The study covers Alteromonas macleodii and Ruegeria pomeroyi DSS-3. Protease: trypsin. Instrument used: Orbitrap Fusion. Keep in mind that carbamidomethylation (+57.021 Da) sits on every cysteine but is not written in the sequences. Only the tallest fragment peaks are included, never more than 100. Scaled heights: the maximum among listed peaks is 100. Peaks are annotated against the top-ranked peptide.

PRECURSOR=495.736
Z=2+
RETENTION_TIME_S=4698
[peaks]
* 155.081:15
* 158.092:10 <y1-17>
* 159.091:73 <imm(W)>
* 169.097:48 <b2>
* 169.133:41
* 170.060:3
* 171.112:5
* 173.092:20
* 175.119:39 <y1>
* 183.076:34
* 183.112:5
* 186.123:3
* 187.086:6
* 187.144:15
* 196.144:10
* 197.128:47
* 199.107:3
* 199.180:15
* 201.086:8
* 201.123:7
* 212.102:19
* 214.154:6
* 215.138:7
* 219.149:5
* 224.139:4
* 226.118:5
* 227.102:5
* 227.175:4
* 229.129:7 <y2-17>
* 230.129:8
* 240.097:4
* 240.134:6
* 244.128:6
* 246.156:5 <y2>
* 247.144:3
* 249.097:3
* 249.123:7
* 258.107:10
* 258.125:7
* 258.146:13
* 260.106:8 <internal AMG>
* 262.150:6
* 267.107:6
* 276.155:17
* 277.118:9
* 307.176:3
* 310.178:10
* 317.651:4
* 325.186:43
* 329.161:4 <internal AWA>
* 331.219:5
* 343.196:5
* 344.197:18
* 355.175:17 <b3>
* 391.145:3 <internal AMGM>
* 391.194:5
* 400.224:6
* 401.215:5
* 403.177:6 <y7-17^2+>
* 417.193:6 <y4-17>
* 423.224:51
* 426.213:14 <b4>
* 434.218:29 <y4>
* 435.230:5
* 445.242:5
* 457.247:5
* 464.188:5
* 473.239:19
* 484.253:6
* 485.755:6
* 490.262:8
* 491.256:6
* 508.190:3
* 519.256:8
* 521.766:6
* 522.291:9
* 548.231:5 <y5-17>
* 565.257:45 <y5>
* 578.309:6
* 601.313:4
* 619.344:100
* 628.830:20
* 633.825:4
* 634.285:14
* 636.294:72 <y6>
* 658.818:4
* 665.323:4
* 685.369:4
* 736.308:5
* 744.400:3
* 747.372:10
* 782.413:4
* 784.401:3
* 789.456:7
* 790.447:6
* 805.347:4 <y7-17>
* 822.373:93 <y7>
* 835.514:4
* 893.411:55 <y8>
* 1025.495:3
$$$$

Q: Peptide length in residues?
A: Peptide length = 9 residues.

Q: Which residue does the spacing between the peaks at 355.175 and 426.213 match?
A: The gap is 71.038, which matches alanine (A), residue mass 71.037.

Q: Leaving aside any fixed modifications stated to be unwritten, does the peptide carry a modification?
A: None.

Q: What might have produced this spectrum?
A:
* PAWAMGMAR [confident]

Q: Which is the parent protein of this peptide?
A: FMN-dependent alpha-hydroxy acid dehydrogenase family protein (SPO1172, Q5LU86, Ruegeria pomeroyi), residues 194 to 202.

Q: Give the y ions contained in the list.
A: y1, y2, y4, y5, y6, y7 and y8.

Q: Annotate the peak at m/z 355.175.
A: mz=355.175; ion=b3; description=the first 3 residues (PAW), charge 1+

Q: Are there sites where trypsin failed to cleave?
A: No, none.